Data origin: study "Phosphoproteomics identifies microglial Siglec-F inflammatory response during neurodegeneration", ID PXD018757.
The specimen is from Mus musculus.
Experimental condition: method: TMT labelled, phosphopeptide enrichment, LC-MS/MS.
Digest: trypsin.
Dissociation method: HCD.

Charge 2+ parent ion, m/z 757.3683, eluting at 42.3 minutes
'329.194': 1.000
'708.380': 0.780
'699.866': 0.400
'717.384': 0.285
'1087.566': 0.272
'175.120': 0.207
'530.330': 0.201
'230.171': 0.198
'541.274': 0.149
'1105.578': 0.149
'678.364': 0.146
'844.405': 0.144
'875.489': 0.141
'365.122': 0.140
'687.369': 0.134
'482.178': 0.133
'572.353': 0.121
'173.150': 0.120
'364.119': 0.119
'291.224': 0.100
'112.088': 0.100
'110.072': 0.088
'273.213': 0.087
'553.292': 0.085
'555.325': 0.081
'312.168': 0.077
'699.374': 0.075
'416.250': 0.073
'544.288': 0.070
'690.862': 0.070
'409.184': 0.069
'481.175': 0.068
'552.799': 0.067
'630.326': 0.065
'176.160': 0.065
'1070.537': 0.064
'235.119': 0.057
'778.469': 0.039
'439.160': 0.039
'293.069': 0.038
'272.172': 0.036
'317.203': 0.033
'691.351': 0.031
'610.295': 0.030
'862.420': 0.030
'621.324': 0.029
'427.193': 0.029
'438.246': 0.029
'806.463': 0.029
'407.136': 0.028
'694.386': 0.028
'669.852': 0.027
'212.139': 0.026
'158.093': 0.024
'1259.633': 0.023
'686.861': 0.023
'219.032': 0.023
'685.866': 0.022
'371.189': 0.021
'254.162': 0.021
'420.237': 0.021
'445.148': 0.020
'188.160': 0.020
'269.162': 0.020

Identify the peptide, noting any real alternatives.
[TMT6plex]-WRPHS[Phospho]PDGPR (confidence 0.99)

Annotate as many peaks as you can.
110.07 (Imm-H), 112.09 (Imm-R-17), 158.09 (y1-17), 175.12 (y1), 230.17 (intact tag), 235.12 (int(PH)), 254.16 (y2-18), 272.17 (y2), 312.17 (y3-17), 329.19 (y3), 416.25 (b1), 427.19 (y4-17), 438.25 (b5-98(2+)), 541.27 (y5), 544.29 (b7-98(2+)), 555.33 (b2-17), 572.35 (b2), 610.30 (y6-98), 621.32 (b9-98(2+)), 708.38 (p-98(2+)), 778.47 (a4), 806.46 (b4), 844.41 (y8-98), 875.49 (b5-98), 1087.57 (b7-98)